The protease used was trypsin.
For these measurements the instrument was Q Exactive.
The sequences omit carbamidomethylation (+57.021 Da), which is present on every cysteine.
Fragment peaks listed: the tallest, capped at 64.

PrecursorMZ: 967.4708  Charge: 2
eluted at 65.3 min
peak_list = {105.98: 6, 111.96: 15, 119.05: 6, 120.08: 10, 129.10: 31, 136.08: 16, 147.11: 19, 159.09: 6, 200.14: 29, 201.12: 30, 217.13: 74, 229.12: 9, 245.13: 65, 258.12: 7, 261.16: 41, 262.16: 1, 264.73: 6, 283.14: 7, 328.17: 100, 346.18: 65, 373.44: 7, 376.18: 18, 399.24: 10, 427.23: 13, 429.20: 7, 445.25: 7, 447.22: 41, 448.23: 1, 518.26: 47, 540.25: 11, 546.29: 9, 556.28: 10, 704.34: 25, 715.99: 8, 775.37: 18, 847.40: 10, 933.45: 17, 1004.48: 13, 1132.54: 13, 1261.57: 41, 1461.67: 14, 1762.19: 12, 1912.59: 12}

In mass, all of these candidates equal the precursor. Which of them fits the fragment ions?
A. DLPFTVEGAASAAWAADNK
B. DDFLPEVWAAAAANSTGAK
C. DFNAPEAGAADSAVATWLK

Answer A: DLPFTVEGAASAAWAADNK.

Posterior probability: 99%
Labelled peaks:
- 120.08: immonium F
- 129.10: y1-H2O
- 147.11: y1
- 159.09: immonium W
- 201.12: a2
- 217.13: int PF-CO
- 229.12: b2
- 245.13: int PF
- 258.12: int AW
- 261.16: y2
- 328.17: int PFT-H2O
- 346.18: int PFT
- 376.18: y3
- 445.25: int PFTV
- 447.22: y4
- 518.26: y5
- 556.28: b5-H2O
- 704.34: y6
- 775.37: y7
- 933.45: y9
- 1004.48: y10
- 1132.54: y12
- 1261.57: y13